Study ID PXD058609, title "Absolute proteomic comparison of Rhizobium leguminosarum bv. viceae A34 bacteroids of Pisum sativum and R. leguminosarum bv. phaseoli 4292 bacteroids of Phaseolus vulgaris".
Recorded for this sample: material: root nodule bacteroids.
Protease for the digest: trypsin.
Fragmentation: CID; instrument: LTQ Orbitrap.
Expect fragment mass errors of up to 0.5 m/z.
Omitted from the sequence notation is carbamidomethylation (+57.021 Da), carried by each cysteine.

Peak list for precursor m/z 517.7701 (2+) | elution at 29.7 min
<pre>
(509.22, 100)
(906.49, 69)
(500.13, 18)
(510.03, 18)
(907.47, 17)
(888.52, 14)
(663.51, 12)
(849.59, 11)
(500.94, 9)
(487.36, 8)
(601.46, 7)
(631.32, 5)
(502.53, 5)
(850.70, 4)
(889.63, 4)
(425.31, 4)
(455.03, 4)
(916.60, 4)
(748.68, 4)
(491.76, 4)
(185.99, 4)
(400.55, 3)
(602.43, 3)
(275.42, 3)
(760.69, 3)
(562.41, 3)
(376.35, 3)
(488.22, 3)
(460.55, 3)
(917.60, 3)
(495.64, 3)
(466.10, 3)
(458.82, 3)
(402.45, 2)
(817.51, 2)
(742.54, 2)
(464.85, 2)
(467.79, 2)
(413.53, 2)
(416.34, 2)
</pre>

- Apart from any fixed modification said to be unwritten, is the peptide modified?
  No reportable modification.

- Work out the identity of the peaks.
  275.42: y3 +GAK, 376.35: y4 +T, 562.41: y5 +W, 663.51: y6 +T, 849.59: y8 +GE, 425.31: y8(2+), 906.49: y9 +G, 760.69: b7, 817.51: b8 +G, 888.52: b9 +A, 742.54: b7-H2O, 509.22: prec-H2O(2+), 850.70: y8 13C, 907.47: y9 13C

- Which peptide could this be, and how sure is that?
    KGGETWTGAK [99%]

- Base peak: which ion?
  The peak at m/z 509.22 is prec-H2O(2+): the whole peptide after loss of water.